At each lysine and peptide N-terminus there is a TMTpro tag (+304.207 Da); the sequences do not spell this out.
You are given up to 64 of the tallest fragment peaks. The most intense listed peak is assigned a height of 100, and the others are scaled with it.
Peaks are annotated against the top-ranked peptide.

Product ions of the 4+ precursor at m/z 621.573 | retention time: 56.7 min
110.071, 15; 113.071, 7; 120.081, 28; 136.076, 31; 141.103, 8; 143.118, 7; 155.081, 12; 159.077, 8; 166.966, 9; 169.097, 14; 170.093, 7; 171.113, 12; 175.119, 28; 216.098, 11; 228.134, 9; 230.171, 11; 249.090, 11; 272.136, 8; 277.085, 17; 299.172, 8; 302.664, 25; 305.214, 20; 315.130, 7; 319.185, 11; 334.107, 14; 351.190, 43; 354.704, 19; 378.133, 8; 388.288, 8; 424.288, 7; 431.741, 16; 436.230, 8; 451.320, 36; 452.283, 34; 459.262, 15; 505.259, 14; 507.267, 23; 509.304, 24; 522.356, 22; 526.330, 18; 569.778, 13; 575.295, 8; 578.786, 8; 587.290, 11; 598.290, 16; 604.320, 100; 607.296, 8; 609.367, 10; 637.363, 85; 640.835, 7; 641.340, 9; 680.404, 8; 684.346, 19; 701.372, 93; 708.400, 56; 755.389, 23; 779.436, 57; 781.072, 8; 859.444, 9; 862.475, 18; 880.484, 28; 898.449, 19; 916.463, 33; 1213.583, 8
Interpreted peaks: 175.119 -> y1 +R, 436.230 -> y3 +FN, 507.267 -> y4 +A, 604.320 -> y5 +P, 302.664 -> y5 2+, 701.372 -> y6 +P, 351.190 -> y6 2+, 859.444 -> y8 +GT, 916.463 -> y9 +G, 452.283 -> b1 +F, 509.304 -> b2 +G, 637.363 -> b3 +Q, 708.400 -> b4 +A, 779.436 -> b5 +A, 880.484 -> b6 +T, 1213.583 -> b9 +M(ox)EG, 272.136 -> y2-NH3, 587.290 -> y5-NH3, 684.346 -> y6-NH3, 898.449 -> y9-H2O, 862.475 -> b6-H2O, 424.288 -> a1, 609.367 -> a3, 680.404 -> a4, 141.103 -> internal PA-CO, 143.118 -> internal GI-CO, 159.077 -> internal GT, 169.097 -> internal PA, 171.113 -> internal GI, 216.098 -> internal GGT, 228.134 -> internal GIG, 249.090 -> internal TM(ox), 277.085 -> internal M(ox)E, 299.172 -> internal GIGA, 334.107 -> internal M(ox)EG, 378.133 -> internal TM(ox)E, 120.081 -> F immonium, 305.214 -> tag ion
Best match: FGQAATM(ox)EGIGAIGGTPPAFNR
Match probability: 99%
Modifications: oxidation on M7
Molecular formula: C103[13C]7H172N28[15N]2O33S
Calculated mass: 2482.2599 Da
Intensity explained: 72%
Bonds covered: 14 of 21
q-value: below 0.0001
Protein match: Non-POU domain-containing octamer-binding protein (NONO, Q15233)
Protein positions: 435-456
Organism: Homo sapiens
Residues the ladder does not order: M7-G9, I10-I13, G15-T16, F20-N21

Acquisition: Species: Homo sapiens. Experimental condition: strain: LNCaP; material: nuclear lysate. Digested with trypsin. Instrument: Orbitrap Exploris 480 (fragmentation by HCD).